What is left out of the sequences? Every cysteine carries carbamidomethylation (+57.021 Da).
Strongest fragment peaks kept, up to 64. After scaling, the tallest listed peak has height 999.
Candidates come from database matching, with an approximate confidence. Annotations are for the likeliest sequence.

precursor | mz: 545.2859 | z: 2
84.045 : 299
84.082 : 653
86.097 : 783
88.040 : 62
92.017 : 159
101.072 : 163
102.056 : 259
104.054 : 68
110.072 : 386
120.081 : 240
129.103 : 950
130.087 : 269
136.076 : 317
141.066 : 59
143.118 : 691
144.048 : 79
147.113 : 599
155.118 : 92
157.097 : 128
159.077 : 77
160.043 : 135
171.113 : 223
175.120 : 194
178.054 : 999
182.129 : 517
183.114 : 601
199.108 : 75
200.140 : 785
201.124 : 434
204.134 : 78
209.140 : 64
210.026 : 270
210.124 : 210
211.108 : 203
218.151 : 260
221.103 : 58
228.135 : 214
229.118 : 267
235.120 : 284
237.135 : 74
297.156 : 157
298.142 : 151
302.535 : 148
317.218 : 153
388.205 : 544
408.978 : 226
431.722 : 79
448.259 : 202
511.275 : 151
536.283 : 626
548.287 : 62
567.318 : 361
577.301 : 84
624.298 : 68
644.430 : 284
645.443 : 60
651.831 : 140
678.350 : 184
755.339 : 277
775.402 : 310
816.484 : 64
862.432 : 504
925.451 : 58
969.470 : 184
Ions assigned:
- 147.113: y1
- 218.151: y2
- 317.218: y3
- 448.259: y4
- 577.301: y5
- 678.350: y6
- 775.402: y7
- 388.205: y7++
- 862.432: y8
- 431.722: y8++
- 228.135: b2
- 129.103: y1-H2O
- 130.087: y1-NH3
- 201.124: y2-NH3
- 210.124: b2-H2O
- 211.108: b2-NH3
- 297.156: b3-H2O
- 298.142: b3-NH3
- 624.298: b6-H2O
- 755.339: b7-H2O
- 925.451: b9-H2O
- 101.072: a1
- 200.140: a2
- 536.283: p-H2O++
- 84.045: imm(E-H2O)
- 84.082: imm(K-NH3)
- 102.056: imm(E)
- 104.054: imm(M)
Peptide: QVSPTEMVAK
Confidence: very strong
Modifications: none; Formula: C46H80N12O16S; Theoretical neutral mass: 1088.5536 Da; Mass error: +3.3 ppm; Residues whose order the peaks leave open: Q1-V2

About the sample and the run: Sample organism: Homo sapiens. Sample details: treatment: SP1 motif DNA; method: label-free; reduction/alkylation: DTT and iodoacetamide. Protease: trypsin. Method used for fragmentation: HCD.